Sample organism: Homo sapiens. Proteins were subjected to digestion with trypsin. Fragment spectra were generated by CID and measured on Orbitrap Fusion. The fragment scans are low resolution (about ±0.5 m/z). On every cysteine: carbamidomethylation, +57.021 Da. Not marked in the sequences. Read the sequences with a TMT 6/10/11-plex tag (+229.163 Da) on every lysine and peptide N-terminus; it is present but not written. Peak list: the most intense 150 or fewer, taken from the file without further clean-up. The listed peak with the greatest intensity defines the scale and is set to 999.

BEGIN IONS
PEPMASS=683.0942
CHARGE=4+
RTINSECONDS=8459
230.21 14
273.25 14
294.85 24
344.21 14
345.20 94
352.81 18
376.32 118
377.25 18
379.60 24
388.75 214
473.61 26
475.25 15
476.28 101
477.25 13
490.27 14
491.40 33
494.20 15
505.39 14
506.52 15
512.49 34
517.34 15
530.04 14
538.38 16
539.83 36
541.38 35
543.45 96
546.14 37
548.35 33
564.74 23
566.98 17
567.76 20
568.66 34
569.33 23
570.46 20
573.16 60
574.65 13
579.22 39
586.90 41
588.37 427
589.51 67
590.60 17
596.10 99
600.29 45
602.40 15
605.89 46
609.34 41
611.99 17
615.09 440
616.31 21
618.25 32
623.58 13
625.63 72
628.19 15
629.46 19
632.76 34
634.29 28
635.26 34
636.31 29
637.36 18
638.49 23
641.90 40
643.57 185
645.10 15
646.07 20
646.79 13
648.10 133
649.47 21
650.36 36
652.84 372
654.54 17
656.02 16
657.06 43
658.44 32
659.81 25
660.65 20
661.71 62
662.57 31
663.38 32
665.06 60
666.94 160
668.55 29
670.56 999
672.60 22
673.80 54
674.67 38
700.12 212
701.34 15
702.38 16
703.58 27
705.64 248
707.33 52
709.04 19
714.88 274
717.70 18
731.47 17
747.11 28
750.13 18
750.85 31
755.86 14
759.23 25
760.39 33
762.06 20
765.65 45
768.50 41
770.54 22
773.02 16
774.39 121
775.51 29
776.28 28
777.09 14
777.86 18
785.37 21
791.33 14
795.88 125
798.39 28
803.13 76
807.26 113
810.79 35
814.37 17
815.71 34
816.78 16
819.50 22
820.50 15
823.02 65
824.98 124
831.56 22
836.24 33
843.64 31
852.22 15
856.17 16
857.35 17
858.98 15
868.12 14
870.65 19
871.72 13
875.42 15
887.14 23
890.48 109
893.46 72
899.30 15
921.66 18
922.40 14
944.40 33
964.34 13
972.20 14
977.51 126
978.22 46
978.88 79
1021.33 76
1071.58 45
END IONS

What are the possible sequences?
1. DCRDPPDYWTIHGLWPDK (confidence 0.99)

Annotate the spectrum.
376.32 (y1) | 491.40 (y2) | 588.37 (y3) | 774.39 (y4) | 977.51 (y14++) | 795.88 (y17+++) | 345.20 (b1) | 388.75 (b4++) | 543.45 (b7++) | 824.98 (b11++) | 596.10 (b12+++) | 615.09 (b13+++) | 652.84 (b14+++) | 714.88 (b15+++) | 377.25 (y1 M+1) | 589.51 (y3 M+1) | 775.51 (y4 M+1)

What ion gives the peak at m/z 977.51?
Peak m/z 977.51 -> y14++: the last 14 residues (PPDYWTIHGLWPDK), charge 2+.

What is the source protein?
Ribonuclease T2 (RNASET2, O00584), residues 54 to 71.

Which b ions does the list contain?
b1, b4, b7, b11, b12, b13, b14 and b15.

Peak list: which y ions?
y1, y2, y3, y4, y14 and y17.